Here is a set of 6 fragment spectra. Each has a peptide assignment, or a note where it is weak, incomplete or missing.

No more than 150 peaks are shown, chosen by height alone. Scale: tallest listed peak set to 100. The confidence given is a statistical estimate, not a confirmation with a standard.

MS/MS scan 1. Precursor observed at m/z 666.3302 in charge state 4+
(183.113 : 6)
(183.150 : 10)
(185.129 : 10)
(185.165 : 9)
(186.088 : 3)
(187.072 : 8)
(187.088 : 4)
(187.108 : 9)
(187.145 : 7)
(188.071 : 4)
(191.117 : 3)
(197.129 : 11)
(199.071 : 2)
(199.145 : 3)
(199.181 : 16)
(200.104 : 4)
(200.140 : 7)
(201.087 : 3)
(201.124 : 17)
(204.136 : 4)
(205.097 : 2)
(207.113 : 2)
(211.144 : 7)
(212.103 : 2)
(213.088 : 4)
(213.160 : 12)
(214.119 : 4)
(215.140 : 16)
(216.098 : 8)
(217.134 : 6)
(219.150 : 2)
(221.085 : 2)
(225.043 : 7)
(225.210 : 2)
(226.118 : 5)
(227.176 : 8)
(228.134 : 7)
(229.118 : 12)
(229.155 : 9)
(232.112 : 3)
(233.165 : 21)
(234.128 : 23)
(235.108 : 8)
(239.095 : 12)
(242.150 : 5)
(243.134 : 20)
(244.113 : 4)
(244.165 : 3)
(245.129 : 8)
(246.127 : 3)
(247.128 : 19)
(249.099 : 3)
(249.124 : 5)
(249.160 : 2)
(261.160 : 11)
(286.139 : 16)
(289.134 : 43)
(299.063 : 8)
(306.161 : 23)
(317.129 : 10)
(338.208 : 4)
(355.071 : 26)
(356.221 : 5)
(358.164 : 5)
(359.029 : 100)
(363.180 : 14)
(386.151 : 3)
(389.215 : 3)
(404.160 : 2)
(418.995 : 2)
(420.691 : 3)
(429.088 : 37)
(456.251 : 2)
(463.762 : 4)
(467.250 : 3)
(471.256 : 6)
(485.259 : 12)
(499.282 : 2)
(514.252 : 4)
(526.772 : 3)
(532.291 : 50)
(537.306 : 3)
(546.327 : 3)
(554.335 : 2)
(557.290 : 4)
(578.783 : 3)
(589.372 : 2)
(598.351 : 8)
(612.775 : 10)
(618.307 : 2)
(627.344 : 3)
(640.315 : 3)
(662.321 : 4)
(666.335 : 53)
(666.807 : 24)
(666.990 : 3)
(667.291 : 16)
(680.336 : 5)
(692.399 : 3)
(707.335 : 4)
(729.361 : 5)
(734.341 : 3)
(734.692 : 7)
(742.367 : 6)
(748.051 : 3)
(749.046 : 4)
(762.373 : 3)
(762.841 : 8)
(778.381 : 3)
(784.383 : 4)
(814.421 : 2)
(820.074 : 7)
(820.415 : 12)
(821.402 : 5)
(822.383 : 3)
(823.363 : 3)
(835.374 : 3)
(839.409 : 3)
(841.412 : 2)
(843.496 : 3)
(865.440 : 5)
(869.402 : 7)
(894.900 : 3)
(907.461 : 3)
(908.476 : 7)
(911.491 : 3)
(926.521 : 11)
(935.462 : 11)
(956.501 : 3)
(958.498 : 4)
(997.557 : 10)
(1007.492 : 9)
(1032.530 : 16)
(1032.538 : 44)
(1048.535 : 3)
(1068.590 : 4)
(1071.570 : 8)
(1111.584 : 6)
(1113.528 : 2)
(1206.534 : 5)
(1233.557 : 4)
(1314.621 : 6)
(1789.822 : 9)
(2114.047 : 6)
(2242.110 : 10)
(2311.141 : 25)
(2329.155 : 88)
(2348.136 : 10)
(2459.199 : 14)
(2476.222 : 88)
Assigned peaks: nothing assigned
Suggested sequence: none found

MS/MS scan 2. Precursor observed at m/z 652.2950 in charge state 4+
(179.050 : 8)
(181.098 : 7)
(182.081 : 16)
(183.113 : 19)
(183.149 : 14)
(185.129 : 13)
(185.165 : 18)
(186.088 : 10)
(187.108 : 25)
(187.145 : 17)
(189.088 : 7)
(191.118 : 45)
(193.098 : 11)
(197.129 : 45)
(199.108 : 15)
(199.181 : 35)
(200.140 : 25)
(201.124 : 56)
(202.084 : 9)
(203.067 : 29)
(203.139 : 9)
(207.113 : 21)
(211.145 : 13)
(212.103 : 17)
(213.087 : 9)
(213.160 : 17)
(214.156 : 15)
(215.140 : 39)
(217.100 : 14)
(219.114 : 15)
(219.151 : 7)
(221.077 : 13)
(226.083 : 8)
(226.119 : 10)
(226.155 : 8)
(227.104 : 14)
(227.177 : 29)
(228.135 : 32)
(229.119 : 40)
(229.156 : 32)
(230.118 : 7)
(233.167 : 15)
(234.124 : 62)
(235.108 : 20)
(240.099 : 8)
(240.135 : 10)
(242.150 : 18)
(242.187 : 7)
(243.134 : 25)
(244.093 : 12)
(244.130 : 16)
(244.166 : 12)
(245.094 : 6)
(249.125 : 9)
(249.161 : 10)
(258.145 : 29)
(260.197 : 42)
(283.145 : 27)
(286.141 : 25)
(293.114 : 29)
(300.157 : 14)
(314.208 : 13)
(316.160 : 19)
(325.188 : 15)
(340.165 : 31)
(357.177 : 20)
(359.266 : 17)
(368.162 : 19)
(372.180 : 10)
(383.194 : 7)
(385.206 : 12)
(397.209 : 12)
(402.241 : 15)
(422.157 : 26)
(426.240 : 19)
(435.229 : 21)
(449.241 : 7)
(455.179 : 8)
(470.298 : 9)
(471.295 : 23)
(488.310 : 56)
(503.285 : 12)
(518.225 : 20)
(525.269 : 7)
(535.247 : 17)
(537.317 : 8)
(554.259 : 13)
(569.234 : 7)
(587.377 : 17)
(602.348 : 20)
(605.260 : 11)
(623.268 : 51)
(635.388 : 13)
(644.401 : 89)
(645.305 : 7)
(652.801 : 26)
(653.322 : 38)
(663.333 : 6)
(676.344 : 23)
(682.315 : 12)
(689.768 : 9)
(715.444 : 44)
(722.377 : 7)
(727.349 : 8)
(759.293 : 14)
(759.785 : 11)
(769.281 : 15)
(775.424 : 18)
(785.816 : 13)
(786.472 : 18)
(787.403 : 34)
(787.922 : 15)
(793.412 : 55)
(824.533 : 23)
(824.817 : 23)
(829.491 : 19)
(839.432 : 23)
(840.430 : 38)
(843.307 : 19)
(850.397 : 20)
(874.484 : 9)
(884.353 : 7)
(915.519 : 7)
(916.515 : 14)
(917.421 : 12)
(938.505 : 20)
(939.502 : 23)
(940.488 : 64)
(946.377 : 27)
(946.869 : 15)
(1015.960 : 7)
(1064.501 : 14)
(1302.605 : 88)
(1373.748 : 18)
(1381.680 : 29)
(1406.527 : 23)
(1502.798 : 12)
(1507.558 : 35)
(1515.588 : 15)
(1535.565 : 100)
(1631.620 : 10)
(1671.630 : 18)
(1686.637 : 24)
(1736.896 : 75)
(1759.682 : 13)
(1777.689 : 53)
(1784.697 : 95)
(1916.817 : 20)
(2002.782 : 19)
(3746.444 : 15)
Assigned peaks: {"260.197": "y2", "359.266": "y3", "488.310": "y4", "587.377": "y5", "644.401": "y6", "715.444": "y7", "1916.817": "y17", "1406.527": "b12", "1535.565": "b13", "1777.689": "b15", "242.187": "y2-H2O", "470.298": "y4-H2O", "1631.620": "b14-NH3", "1759.682": "b15-H2O", "2002.782": "b18-NH3", "234.124": "a2", "228.135": "internal-AGV", "286.141": "internal-GVE", "314.208": "internal-SLI", "357.177": "internal-LEN", "372.180": "internal-ELE"}
Suggested sequence: NFDSLISSNC(cam)TEELENAGVEVLK plus a calcium ion in place of two protons (+37.947 Da), site not determined (prob. 0.40)

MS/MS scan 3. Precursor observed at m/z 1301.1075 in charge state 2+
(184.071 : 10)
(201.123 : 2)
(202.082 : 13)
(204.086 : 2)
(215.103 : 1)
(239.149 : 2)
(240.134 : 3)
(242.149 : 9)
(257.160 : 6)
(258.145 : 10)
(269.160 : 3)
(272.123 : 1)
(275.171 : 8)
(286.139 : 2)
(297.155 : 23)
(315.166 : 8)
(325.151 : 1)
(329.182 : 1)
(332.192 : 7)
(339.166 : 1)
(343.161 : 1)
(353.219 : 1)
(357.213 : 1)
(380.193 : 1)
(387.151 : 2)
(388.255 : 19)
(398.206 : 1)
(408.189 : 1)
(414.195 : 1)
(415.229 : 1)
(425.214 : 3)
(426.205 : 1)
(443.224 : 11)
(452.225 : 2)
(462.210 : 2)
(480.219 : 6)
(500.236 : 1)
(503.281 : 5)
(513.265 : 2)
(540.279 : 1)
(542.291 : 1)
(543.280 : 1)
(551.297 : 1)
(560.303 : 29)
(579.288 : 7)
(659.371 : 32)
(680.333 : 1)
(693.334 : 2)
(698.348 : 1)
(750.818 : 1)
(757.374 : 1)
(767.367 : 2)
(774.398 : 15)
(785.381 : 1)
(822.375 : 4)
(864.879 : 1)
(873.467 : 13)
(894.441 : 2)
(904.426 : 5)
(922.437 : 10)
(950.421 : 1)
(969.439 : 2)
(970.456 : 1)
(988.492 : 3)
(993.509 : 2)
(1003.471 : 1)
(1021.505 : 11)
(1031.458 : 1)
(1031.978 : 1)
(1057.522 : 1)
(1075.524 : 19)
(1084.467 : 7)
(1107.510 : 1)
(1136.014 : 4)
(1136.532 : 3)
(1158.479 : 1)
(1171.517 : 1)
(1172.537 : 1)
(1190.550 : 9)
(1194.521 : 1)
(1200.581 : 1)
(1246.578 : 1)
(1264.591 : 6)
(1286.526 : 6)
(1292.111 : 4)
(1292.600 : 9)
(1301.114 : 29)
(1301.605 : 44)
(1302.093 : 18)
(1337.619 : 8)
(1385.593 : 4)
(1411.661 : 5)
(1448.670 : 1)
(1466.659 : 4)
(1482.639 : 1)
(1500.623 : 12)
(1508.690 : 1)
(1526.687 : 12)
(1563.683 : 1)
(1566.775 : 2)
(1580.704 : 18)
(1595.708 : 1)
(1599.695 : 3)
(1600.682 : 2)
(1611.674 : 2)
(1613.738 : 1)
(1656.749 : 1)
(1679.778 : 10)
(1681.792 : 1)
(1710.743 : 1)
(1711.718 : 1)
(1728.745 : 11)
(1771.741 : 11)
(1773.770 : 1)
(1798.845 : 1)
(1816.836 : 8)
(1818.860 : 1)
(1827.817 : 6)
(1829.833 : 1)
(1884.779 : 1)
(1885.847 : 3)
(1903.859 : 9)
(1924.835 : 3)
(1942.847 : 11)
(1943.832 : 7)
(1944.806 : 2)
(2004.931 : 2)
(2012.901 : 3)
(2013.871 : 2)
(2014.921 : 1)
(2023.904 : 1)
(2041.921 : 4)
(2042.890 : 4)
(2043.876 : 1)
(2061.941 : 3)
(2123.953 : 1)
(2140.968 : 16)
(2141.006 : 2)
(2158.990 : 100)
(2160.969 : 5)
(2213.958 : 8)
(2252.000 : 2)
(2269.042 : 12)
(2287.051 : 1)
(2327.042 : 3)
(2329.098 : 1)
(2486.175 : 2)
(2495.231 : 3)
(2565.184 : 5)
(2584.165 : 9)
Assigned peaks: {"275.171": "y2", "388.255": "y3", "503.281": "y4", "560.303": "y5", "659.371": "y6", "774.398": "y7", "873.467": "y8", "988.492": "y9", "1075.524": "y10", "1190.550": "y11", "1337.619": "y12", "1466.659": "y13", "1580.704": "y14", "1679.778": "y15", "1816.836": "y16", "1903.859": "y17", "2004.931": "y18", "2061.941": "y19", "2158.990": "y20", "2287.051": "y21", "202.082": "b2", "315.166": "b3", "443.224": "b4", "540.279": "b5", "698.348": "b7", "785.381": "b8", "922.437": "b9", "1021.505": "b10", "1264.591": "b12", "1411.661": "b13", "1526.687": "b14", "1728.745": "b16", "864.879": "b16 2+", "1827.817": "b17", "1942.847": "b18", "2041.921": "b19", "2213.958": "b21", "2327.042": "b22", "257.160": "y2-H2O", "258.145": "y2-NH3", "542.291": "y5-H2O", "543.280": "y5-NH3", "757.374": "y7-NH3", "1057.522": "y10-H2O", "1172.537": "y11-H2O", "1563.683": "y14-NH3", "1885.847": "y17-H2O", "2140.968": "y20-H2O", "2269.042": "y21-H2O", "184.071": "b2-H2O", "297.155": "b3-H2O", "425.214": "b4-H2O", "579.288": "b6-H2O", "680.333": "b7-H2O", "767.367": "b8-H2O", "904.426": "b9-H2O", "1246.578": "b12-H2O", "1508.690": "b14-H2O", "1595.708": "b15-H2O", "1710.743": "b16-H2O", "1711.718": "b16-NH3", "1924.835": "b18-H2O", "2023.904": "b19-H2O", "415.229": "a4", "894.441": "a9", "993.509": "a10", "1292.111": "precursor-H2O 2+", "1292.600": "precursor-NH3 2+", "1301.114": "precursor 2+", "201.123": "internal-SL", "215.103": "internal-DV", "242.149": "internal-LQ", "272.123": "internal-DVG", "286.139": "internal-GDL", "325.151": "internal-VNE-H2O", "329.182": "internal-SLQ", "343.161": "internal-VNE", "387.151": "internal-DVGD", "414.195": "internal-GDLQ", "480.219": "internal-HVNE", "1301.605": "precursor 2+ 13C"}
Suggested sequence: (cam)-GSLQPGTSHVNEFDSDVDVGDLQK (prob. 0.45)

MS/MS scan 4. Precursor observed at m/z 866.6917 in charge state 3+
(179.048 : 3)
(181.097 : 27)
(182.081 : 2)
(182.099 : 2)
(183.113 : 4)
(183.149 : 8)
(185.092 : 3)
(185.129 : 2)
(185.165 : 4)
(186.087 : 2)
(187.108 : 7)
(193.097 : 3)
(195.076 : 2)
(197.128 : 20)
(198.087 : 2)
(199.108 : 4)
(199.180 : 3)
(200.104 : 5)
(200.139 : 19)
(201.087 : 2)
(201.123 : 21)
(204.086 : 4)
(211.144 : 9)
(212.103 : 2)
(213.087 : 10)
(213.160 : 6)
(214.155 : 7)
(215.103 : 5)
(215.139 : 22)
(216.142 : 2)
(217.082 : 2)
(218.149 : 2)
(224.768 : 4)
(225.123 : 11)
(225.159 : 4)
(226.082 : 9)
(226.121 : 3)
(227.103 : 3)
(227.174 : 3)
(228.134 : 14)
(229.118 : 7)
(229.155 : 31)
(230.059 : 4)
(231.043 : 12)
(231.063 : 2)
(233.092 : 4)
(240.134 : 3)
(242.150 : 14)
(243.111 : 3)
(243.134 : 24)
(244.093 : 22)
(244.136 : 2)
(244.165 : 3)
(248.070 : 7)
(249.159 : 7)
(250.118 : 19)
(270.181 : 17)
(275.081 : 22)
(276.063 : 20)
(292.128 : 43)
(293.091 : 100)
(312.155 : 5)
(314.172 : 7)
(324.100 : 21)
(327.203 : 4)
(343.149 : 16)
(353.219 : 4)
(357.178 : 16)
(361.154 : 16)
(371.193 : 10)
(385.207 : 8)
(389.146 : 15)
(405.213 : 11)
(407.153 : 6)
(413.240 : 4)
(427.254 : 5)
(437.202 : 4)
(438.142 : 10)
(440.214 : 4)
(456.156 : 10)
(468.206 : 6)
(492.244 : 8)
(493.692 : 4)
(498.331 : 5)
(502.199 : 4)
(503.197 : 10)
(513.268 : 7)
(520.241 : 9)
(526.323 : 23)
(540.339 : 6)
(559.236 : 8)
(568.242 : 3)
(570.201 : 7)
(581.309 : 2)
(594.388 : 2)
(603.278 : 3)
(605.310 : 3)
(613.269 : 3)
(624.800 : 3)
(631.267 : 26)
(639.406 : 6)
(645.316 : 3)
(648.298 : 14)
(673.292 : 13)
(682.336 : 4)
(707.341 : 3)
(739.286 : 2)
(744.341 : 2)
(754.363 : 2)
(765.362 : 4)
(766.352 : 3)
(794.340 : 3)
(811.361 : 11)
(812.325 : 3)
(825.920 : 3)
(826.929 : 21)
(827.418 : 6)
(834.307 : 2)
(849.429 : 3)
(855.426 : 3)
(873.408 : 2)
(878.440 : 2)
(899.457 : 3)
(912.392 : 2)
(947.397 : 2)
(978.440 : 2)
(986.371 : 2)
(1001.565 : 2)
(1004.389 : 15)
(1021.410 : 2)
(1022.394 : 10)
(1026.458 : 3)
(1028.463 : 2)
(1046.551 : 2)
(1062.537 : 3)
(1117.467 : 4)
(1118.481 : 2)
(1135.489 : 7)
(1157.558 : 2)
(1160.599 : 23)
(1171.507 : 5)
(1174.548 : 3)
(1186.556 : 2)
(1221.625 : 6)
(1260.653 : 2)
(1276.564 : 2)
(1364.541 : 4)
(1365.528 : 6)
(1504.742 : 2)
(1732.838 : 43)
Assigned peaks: nothing assigned
Suggested sequence: no peptide assigned

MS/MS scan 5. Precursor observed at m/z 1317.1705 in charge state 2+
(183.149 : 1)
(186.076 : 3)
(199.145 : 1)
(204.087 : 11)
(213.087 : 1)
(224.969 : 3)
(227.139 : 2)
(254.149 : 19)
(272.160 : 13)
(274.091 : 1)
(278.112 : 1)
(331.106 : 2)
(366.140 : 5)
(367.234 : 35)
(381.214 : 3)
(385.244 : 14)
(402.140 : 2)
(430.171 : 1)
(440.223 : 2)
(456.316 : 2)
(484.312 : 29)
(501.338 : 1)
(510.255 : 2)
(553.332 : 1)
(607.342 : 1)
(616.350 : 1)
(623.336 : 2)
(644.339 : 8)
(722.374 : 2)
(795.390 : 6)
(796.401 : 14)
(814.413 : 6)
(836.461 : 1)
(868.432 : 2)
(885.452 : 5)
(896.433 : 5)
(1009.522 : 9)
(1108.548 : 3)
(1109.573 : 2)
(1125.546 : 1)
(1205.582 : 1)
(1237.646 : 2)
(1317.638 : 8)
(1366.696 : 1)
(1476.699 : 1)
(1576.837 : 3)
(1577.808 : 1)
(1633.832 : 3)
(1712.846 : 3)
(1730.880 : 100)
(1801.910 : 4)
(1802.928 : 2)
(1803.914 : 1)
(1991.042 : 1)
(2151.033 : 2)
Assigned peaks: {"381.214": "y3", "510.255": "y4", "623.336": "y5", "795.390": "y7", "896.433": "y8", "1009.522": "y9", "1237.646": "y11", "1366.696": "y12", "1633.832": "y15", "1730.880": "y16", "1801.910": "y17", "272.160": "b2", "385.244": "b3", "484.312": "b4", "644.339": "b5", "1712.846": "y16-H2O", "254.149": "b2-H2O", "367.234": "b3-H2O", "814.413": "b7-H2O", "885.452": "b8-H2O", "456.316": "a4", "616.350": "a5", "607.342": "internal-PGPLEL", "1802.928": "y17 13C"}
Suggested sequence: (cam)-LTLVC(cam)STAPGPLELDLTGDLESFK (prob. 0.75)

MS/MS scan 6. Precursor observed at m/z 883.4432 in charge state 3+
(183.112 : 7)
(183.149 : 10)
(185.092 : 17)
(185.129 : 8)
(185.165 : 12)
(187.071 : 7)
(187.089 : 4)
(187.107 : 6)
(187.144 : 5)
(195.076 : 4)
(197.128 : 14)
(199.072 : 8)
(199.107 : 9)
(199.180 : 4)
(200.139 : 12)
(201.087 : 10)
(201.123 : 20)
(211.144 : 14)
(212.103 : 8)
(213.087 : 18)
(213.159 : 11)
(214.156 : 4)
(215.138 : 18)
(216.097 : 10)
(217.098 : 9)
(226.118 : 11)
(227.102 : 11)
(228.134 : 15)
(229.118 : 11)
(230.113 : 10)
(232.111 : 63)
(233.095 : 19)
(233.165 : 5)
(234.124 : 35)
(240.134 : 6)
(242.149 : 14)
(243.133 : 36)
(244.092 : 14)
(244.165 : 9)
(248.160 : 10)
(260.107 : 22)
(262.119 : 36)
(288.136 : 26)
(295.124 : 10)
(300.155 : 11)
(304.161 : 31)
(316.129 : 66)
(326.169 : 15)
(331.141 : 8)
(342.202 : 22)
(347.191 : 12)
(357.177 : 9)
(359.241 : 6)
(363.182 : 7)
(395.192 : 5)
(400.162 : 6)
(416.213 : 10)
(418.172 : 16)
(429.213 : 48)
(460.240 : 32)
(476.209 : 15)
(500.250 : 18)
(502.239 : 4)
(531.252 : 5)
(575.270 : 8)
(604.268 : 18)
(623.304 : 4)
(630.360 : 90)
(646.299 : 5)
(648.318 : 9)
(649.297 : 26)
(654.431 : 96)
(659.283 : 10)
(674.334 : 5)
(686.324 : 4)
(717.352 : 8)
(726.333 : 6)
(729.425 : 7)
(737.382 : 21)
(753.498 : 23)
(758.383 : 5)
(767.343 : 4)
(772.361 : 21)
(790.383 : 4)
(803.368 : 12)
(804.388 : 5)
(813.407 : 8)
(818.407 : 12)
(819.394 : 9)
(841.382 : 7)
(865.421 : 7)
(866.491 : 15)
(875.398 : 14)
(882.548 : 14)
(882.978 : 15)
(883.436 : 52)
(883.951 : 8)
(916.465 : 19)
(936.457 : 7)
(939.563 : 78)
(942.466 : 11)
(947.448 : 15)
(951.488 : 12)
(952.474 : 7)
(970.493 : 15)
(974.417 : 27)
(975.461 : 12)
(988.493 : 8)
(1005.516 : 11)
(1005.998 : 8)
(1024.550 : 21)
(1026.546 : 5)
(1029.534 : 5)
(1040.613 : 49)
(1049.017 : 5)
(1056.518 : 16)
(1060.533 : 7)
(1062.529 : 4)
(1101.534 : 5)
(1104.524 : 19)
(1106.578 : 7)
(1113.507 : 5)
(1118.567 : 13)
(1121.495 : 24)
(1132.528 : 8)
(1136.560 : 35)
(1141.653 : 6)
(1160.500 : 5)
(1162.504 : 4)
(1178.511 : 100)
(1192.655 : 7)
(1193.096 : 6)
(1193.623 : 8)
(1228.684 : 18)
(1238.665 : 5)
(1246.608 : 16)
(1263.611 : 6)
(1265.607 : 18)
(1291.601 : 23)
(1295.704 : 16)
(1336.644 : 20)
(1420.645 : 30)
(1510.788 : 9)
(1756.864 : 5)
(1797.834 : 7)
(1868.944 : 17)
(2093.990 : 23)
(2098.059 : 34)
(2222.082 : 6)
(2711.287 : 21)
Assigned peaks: {"359.241": "y3", "654.431": "y6", "753.498": "y7", "939.563": "y9", "1040.613": "y10", "1141.653": "y11", "1228.684": "y12", "659.283": "b5", "772.361": "b6", "974.417": "b8", "1121.495": "b9", "1178.511": "b10", "1291.601": "b11", "646.299": "b11 2+", "1420.645": "b12", "1510.788": "y15-NH3", "1265.607": "y23-NH3 2+", "841.382": "b7-H2O", "1160.500": "b10-H2O", "1136.560": "b21-H2O 2+", "300.155": "internal-GLE", "326.169": "internal-EVP"}
Suggested sequence: TFSH(cam)ELSDFGLESTTGEVPVVAIR (prob. 0.15) / (cam)-TFSHELSDFGLESTTGEVPVVAIR (prob. 0.05) / TFSHE(cam)LSDFGLESTTGEVPVVAIR (prob. 0.05)

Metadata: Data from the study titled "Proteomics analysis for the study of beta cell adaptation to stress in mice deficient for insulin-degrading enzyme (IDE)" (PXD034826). Sample species: Mus musculus. The study asks how deficiency of insulin-degrading enzyme (IDE) affects protein homeostasis and the unfolded protein response in pancreatic beta cells. Islets from three IDE knockout and three wild-type non-obese diabetic (NOD) mice were compared by label-free proteomics, each sample injected three times. The protein sample was treated with trypsin for digestion. For these measurements the instrument was timsTOF. Processing: isotope clusters collapsed and converted to charge 1; other peaks left as measured.